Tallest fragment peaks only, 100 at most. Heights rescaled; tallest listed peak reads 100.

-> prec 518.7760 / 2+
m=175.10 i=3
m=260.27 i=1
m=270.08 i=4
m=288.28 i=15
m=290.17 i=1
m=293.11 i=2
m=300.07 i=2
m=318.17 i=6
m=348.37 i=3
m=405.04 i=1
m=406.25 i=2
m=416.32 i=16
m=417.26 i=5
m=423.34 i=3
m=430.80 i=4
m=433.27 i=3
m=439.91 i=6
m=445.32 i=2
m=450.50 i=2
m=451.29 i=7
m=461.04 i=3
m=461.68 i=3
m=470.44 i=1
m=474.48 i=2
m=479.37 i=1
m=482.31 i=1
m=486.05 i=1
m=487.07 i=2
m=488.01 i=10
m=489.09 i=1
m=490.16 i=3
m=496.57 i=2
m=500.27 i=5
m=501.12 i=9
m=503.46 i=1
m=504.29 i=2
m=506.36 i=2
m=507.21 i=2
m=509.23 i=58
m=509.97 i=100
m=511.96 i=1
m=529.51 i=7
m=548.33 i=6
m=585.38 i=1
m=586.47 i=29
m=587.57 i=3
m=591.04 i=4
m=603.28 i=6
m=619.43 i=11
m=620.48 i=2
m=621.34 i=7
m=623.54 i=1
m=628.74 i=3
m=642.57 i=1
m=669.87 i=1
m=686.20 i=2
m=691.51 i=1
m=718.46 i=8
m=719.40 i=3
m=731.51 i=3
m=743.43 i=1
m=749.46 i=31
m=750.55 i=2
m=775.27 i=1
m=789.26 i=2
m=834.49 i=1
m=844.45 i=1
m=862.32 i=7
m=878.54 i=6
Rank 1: GTEYGLQLR
Conf.: high, 99%
Close rivals: none
PTMs: none | Chemical formula: C45H73N13O15 | Error: +2.4 ppm | Matched intensity: 55% | Backbone bonds with an ion: 6 of 8 | Observed mass: 1035.537 Da | Order taken from the database: G1-T2, Q7-L8
Assigned peaks: 175.10 -> y1, 416.32 -> y3, 529.51 -> y4, 586.47 -> y5, 749.46 -> y6, 878.54 -> y7, 439.91 -> y7^2, 451.29 -> b4, 621.34 -> b6, 270.08 -> b3-H2O, 433.27 -> b4-H2O, 603.28 -> b6-H2O, 288.28 -> y2 or b3, 509.97 -> p-H2O^2, 417.26 -> y3 isotope, 587.57 -> y5 isotope, 750.55 -> y6 isotope

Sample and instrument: The digesting enzyme was trypsin. The fragment scans are low resolution (about ±0.5 m/z).